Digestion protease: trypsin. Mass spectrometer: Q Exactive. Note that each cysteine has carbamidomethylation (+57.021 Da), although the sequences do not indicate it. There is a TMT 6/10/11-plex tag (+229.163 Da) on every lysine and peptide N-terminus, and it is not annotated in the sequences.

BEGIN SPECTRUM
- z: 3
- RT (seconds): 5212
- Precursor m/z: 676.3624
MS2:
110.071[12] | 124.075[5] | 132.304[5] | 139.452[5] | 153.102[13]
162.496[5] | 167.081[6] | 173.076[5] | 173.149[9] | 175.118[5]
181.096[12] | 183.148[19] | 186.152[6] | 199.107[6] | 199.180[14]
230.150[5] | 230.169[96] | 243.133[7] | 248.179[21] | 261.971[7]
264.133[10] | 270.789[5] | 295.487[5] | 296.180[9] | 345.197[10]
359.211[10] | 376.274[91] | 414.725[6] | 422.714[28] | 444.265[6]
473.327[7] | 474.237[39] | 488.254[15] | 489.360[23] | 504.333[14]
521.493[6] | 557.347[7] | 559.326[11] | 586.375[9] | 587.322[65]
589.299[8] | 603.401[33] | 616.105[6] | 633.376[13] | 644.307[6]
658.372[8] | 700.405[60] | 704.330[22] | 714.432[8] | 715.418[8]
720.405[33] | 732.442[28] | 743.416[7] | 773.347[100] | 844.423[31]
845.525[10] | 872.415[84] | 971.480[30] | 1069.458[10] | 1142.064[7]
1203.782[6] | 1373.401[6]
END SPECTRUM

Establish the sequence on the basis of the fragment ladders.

The neutral mass calculated from the precursor m/z 676.3624 and charge 3+ is 2026.065 Da.

y ions, from the C-terminus, starting at water plus a proton (19.018):
y1 376.274: +357.256 = K(+229.16)
y2 489.360: +113.086 = L/I
y3 603.401: +114.041 = N
y4 732.442: +129.041 = E
y5 845.525: +113.083 = L/I
Difference between MH+ and the last y ion: 1181.55 = an open gap

Stepping through the b ions from the N-terminus, beginning from a proton (1.007):
b1 359.211: +358.204 = E with the terminal +229.16
b2 488.254: +129.043 = E
b3 589.299: +101.045 = T
b4 704.330: +115.031 = D
b 1069.458: +365.128 = an open gap

Joining the ladders at b 1069.458 and y 845.525: 113.10 = L/I

Reading, N- to C-terminus: EETD<gap 365.128>LLENLK (unresolved stretches are given as masses). Any L could be I.

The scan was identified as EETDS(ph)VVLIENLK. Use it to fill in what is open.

The gap of 365.128 is S(ph)VV, calculated 365.135.
Calculated mass 2026.064 Da; observed 2026.065 Da.

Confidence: near certain, 99%
Fragment matches: y1+ (376.274), y2+ (489.360), y3+ (603.401), y4+ (732.442), y5+ (845.525), b1+ (359.211), b2+ (488.254), b3+ (589.299), b4+ (704.330), b7+ (1069.458), y3-NH3+ (586.375), y4-H2O+ (714.432), y4-NH3+ (715.418), b5-H3PO4+ (773.347), b6-H3PO4+ (872.415), b7-H3PO4+ (971.480), int IE (243.133), intact tag (230.169)